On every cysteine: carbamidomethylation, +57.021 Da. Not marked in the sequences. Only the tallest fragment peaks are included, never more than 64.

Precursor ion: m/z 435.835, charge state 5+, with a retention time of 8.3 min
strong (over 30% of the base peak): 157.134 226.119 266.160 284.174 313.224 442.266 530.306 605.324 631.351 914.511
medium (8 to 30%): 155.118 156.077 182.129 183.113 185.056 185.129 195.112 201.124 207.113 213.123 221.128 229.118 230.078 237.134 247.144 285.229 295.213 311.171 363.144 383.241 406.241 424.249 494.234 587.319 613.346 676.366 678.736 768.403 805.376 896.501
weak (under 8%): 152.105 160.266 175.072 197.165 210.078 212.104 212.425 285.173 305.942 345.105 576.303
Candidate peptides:
* KAIEYAIDNDKPSVTFVHK (confidence 0.99)
Monoisotopic mass: 2174.1372 Da; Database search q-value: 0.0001; Observed mass: 2174.139 Da; Stretches of unproven order: K1-I3, I7-K11, P12-V14, H18-K19
Peak assignments: 157.134: internal-AI-CO, 182.129: b2-H2O, 183.113: b2-NH3, 185.129: internal-AI, 201.124: internal-VT, 213.123: b4-NH3^2, 229.118: internal-ID, 230.078: internal-DN, 237.134: internal-VH, 247.144: internal-FV, 266.160: y2-H2O, 284.174: y2, 285.229: a3, 295.213: b3-H2O, 313.224: b3, 345.105: internal-DND, 383.241: y3, 424.249: b4-H2O, 442.266: b4, 530.306: y4, 587.319: b5-H2O, 605.324: b5, 613.346: y5-H2O, 631.351: y5, 676.366: b6, 896.501: y8-H2O, 914.511: y8

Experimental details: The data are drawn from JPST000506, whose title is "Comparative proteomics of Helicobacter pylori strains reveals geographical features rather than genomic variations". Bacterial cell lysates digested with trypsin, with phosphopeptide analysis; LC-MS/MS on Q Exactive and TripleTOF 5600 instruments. Recorded for this sample: organism: Helicobacter pylori. Digested with trypsin.